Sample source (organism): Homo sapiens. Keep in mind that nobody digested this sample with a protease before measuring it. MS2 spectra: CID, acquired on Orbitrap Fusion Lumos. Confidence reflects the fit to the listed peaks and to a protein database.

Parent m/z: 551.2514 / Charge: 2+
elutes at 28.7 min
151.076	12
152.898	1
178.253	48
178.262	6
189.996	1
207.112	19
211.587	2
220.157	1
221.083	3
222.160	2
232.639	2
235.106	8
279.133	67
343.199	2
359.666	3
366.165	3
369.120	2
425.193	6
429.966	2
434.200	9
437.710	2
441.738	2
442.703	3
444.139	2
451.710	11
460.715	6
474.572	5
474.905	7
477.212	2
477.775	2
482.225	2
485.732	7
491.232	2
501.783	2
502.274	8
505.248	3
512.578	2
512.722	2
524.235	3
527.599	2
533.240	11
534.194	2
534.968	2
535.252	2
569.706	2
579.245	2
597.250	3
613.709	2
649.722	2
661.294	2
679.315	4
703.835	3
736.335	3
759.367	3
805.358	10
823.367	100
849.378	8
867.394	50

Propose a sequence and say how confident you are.
SFGGRSSGSPY
ID confidence: 0.99

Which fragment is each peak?
y2 +PY = 279.133; y3 +S = 366.165; y6 +SSG = 597.250; y9 +GGR = 867.394; y9^2 = 434.200; b2 +SF = 235.106; b5 +GGR = 505.248; b7 +SS = 679.315; b8 +G = 736.335; b9 +S = 823.367; b10^2 +P = 460.715; y6-H2O = 579.245; y9-H2O = 849.378; y9-H2O^2 = 425.193; b8-H2O^2 = 359.666; b9-H2O = 805.358; b10-H2O^2 = 451.710; a2 = 207.112

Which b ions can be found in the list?
b2, b5, b7, b8, b9 and b10.

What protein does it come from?
Heterogeneous nuclear ribonucleoprotein A3 (HNRNPA3, P51991), residues 350 to 360.

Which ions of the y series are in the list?
y2, y3, y6 and y9.